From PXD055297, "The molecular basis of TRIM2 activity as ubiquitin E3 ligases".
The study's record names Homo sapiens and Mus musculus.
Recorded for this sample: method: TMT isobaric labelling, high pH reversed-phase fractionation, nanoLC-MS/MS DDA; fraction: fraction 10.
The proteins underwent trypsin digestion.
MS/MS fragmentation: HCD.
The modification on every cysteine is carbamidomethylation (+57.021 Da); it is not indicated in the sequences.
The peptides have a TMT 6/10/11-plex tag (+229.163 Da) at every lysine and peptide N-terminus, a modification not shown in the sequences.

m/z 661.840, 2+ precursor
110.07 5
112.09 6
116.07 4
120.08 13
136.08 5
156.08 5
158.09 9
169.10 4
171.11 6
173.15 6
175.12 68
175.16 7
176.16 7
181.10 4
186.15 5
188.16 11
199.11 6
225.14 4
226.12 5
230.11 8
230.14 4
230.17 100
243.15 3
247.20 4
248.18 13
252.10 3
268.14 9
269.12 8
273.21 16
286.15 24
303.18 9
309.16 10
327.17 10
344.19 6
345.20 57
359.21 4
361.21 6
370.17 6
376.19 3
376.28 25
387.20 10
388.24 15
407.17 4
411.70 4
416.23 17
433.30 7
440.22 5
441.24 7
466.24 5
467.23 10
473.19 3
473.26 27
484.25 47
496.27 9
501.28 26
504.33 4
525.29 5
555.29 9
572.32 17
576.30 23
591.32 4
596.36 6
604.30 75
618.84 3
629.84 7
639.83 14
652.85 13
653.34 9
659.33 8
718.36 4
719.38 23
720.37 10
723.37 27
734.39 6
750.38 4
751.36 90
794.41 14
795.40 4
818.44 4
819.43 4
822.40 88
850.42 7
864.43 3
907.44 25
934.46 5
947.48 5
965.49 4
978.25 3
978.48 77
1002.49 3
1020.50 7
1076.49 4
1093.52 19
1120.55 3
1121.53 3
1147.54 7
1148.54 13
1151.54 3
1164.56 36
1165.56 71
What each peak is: {"imm R-NH3": 112.09, "imm F": 120.08, "y1-NH3": 158.09, "AP internal": 169.10, "PT-CO internal": 171.11, "y1": 175.12, "PT-H2O internal": 181.10, "PT internal": 199.11, "TQ internal": 230.11, "intact tag": 230.17, "y2-NH3": 286.15, "y2": 303.18, "PTQ-H2O internal": 309.16, "PTQ internal": 327.17, "b1": 345.20, "y3-NH3": 387.20, "a2": 388.24, "AGMF internal": 407.17, "b2": 416.23, "b3": 473.26, "y4-NH3": 484.25, "y4": 501.28, "y5-NH3": 555.29, "y5": 572.32, "a4": 576.30, "b4": 604.30, "y6": 719.38, "a5": 723.37, "b5": 751.36, "a6": 794.41, "b6": 822.40, "y7": 850.42, "y8": 907.44, "y9": 978.48, "b8-H2O": 1002.49, "b8": 1020.50}
Sequences that fit:
- DAGMFAPTQR	99%
PTMs: only the fixed ones; Molecular formula: C54[13C]4H92N15[15N]O17S; Calculated mass: 1321.6652 Da; Intensity explained: 65%; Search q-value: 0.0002; From protein: Choline-phosphate cytidylyltransferase A (Pcyt1a, P49586); Species: Mus musculus